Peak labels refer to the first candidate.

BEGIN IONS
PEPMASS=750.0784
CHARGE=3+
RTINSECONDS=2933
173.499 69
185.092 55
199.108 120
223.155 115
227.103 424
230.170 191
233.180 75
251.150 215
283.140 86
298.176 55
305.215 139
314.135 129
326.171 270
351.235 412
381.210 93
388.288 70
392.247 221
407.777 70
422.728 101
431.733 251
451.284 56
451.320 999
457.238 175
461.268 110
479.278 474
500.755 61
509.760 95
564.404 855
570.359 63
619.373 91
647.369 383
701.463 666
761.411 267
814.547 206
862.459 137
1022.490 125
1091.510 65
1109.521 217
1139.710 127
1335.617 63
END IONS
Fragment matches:
mz,ion
451.320,y1 +K[TMTpro]
564.404,y2 +L
701.463,y3 +H
351.235,y3++
814.547,y4 +I
407.777,y4++
1139.710,y7 +PEV
570.359,y7++
392.247,b1 +[TMTpro]-S
479.278,b2 +S
647.369,b4 +PA
761.411,b5 +N
862.459,b6 +T
1022.490,b7 +C[Carbamidomethyl]
1109.521,b8 +S
1335.617,b10 +PE
461.268,b2-H2O
1091.510,b8-H2O
451.284,a2
619.373,a4
185.092,internal SP
199.108,internal PE-CO
223.155,internal IH-CO
227.103,internal PE
251.150,internal IH
283.140,internal PAN
314.135,internal SPE
326.171,internal PEV
305.215,tag ion
Proposed peptides:
  [TMTpro]-SSPANTC[Carbamidomethyl]SPEVIHLK[TMTpro] | 99%
Calculated monoisotopic mass: 2247.2178 Da
Precursor error: -2.0 ppm
Backbone bonds with an ion: 12 of 14
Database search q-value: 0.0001
Neutral mass: 2247.213 Da

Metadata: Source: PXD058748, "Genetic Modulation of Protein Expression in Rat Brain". organism=Rattus norvegicus. Sample details: material: whole brain. Cleavage enzyme: trypsin. These are HCD spectra acquired on Orbitrap Fusion.